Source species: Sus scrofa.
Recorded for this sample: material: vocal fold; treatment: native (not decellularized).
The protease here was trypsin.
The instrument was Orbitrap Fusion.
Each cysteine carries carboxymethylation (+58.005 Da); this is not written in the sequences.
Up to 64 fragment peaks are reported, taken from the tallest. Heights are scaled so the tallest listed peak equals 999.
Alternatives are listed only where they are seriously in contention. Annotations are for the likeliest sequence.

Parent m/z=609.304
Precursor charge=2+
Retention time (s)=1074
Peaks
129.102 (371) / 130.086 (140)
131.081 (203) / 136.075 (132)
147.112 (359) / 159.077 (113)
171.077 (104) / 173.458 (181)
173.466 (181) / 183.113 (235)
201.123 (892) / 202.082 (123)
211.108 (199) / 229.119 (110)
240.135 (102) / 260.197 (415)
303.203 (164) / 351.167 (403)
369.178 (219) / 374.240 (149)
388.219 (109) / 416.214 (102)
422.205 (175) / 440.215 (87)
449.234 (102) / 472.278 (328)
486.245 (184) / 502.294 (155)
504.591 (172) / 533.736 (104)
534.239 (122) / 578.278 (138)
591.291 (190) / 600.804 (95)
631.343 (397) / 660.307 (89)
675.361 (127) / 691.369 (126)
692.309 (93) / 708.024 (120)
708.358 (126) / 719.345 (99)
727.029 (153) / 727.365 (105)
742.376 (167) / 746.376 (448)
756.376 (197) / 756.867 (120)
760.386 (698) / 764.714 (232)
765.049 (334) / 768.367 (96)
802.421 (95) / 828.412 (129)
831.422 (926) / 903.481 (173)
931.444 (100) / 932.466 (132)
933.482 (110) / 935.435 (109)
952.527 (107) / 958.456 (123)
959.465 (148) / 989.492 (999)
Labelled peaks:
m/z 147.112: y1 +K
m/z 303.203: y3 +GV
m/z 374.240: y4 +A
m/z 502.294: y5 +Q
m/z 631.343: y6 +E
m/z 760.386: y7 +E
m/z 831.422: y8 +A
m/z 416.214: y8++
m/z 932.466: y9 +T
m/z 989.492: y10 +G
m/z 229.119: b2 +EV
m/z 129.102: y1-H2O
m/z 130.086: y1-NH3
m/z 742.376: y7-H2O
m/z 486.245: y10-H2O++
m/z 211.108: b2-H2O
m/z 369.178: b4-H2O
m/z 440.215: b5-H2O
m/z 201.123: a2
m/z 131.081: int. GT-CO
m/z 159.077: int. GT
Matches:
#1 EVGTAEEQAGVK: almost certain, 99%
Monoisotopic mass: 1216.5935 Da | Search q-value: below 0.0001 | Residues whose order the peaks leave open: E1-V2, G10-V11